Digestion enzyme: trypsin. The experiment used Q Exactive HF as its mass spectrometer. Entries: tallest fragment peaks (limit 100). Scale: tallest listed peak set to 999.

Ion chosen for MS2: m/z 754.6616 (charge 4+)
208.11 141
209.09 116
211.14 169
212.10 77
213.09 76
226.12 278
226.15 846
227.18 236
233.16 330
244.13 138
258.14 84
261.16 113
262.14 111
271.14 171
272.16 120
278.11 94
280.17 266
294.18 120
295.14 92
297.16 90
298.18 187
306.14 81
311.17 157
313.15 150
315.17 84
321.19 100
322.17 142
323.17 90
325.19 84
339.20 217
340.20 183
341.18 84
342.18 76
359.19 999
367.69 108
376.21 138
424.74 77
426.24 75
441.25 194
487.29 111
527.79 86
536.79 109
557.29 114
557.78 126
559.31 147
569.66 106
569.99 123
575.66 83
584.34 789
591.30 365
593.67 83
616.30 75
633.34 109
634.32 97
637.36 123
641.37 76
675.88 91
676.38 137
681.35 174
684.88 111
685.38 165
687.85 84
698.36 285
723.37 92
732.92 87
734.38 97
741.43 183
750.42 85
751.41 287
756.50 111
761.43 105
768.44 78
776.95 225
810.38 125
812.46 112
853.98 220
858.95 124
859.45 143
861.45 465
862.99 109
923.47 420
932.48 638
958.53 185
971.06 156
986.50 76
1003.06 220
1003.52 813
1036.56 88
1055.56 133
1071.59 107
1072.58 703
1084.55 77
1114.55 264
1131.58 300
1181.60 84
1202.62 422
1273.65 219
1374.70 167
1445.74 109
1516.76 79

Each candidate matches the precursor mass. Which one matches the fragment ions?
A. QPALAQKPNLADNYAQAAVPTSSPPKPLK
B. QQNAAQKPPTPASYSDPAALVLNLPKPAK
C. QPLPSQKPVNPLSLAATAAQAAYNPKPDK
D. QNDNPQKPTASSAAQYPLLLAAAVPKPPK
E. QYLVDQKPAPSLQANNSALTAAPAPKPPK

C (QPLPSQKPVNPLSLAATAAQAAYNPKPDK).

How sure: 99%
Assignments: {"b2-H2O+": 208.11, "b2-NH3+": 209.09, "PL internal": 211.14, "NP internal": 212.10, "PD internal": 213.09, "b2+": 226.12, "KP internal": 226.15, "y2-H2O+": 244.13, "y2+": 262.14, "AAQ internal": 271.14, "SLA internal": 272.16, "YN internal": 278.11, "LPS-H2O internal": 280.17, "PSQ-H2O internal": 295.14, "LPS internal": 298.18, "AAY internal": 306.14, "PVN internal": 311.17, "PSQ internal": 313.15, "AATA internal": 315.17, "b3-H2O+": 321.19, "b3-NH3+": 322.17, "NPL internal": 325.19, "b3+": 339.20, "NPK internal": 340.20, "y3-H2O+": 341.18, "AAQA internal": 342.18, "y3+": 359.19, "PSQK internal": 441.25, "y4+": 487.29, "b10-NH3++": 536.79, "y10-H2O++": 557.29, "y10-NH3++": 557.78, "y5+": 584.34, "b6-H2O+": 633.34, "b6-NH3+": 634.32, "PSQKPV internal": 637.36, "b12-H2O++": 641.37, "y6-NH3+": 681.35, "b13-H2O++": 684.88, "b13-NH3++": 685.38, "y13++": 687.85, "y14++": 723.37, "b14-H2O++": 741.43, "b14++": 750.42, "b7-H2O+": 761.43, "b15-H2O++": 776.95, "b16-H2O++": 812.46, "y17++": 858.95, "y17++ iso1": 859.45, "y7+": 861.45, "b17-H2O++": 862.99, "y8+": 932.48, "b9-NH3+": 958.53, "y9-NH3+": 986.50, "y9+": 1003.52, "b10-H2O+": 1071.59, "b10-NH3+": 1072.58, "y10-NH3+": 1114.55, "y10+": 1131.58, "y11+": 1202.62, "y12+": 1273.65, "y13+": 1374.70, "y14+": 1445.74, "y15+": 1516.76}